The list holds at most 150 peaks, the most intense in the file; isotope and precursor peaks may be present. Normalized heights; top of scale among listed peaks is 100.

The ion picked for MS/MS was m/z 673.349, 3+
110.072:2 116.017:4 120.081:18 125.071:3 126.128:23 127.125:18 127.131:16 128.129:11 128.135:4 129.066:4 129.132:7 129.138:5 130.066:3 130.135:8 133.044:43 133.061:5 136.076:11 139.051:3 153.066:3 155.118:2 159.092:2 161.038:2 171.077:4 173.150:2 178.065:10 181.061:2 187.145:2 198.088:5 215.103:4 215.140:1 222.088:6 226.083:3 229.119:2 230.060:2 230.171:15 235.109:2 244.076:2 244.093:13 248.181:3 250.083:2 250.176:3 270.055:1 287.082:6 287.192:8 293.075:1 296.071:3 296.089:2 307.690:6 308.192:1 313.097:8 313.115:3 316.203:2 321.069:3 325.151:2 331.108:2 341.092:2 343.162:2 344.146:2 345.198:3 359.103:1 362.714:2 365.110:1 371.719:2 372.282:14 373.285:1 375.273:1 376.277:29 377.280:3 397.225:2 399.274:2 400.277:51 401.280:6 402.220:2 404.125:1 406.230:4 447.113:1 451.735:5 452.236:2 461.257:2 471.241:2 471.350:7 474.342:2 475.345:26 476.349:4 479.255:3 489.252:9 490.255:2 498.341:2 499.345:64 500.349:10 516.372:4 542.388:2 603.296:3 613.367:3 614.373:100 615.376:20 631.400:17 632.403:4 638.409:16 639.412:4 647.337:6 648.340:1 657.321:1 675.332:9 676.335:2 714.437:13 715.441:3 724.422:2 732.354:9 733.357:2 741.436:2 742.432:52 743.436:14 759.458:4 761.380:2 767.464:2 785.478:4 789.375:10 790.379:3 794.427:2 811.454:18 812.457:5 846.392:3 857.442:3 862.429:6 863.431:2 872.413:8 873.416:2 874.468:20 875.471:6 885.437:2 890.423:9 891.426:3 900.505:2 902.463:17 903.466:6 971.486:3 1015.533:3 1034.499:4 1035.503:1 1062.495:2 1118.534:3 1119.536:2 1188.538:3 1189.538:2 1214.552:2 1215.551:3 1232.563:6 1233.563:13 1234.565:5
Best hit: (+229.16)-N(+0.98)GSWGGTLDDFYVK(+229.16), probability 99%
Share of listed intensity explained: 33%; Bonds covered: 13 of 13; Protein: Inactive serine protease PAMR1 (Pamr1, Q8BU25); Organism: Mus musculus
Assigned peaks: 120.08 is imm F, 126.13 is tag reporter, 127.13 is tag reporter, 127.13 is tag reporter, 128.13 is tag reporter, 128.14 is tag reporter, 129.13 is tag reporter, 129.14 is tag reporter, 130.14 is tag reporter, 136.08 is imm Y, 159.09 is imm W, 230.17 is intact tag, 344.15 is internal LDD, 345.20 is b1+, 376.28 is y1+, 377.28 is y1+ M+1, 402.22 is b2+, 461.26 is a3+, 471.24 is b3-H2O+, 475.35 is y2+, 476.35 is y2+ M+1, 489.25 is b3+, 490.26 is b3+ M+1, 638.41 is y3+, 639.41 is y3+ M+1, 647.34 is a4+, 648.34 is a4+ M+1, 657.32 is b4-H2O+, 675.33 is b4+, 676.34 is b4+ M+1, 732.35 is b5+, 733.36 is b5+ M+1, 761.38 is a6+, 767.46 is y4-H2O+, 785.48 is y4+, 789.38 is b6+, 790.38 is b6+ M+1, 862.43 is a7+, 863.43 is a7+ M+1, 872.41 is b7-H2O+, 873.42 is b7-H2O+ M+1, 890.42 is b7+, 891.43 is b7+ M+1, 900.51 is y5+, 1015.53 is y6+, 1118.53 is b9+, 1119.54 is b9+ M+1, 1215.55 is b10-H2O+, 1233.56 is b10+, 1234.57 is b10+ M+1

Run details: The analysed material came from Mus musculus. The sample: strain: C57BL/6J; material: pancreatic islets.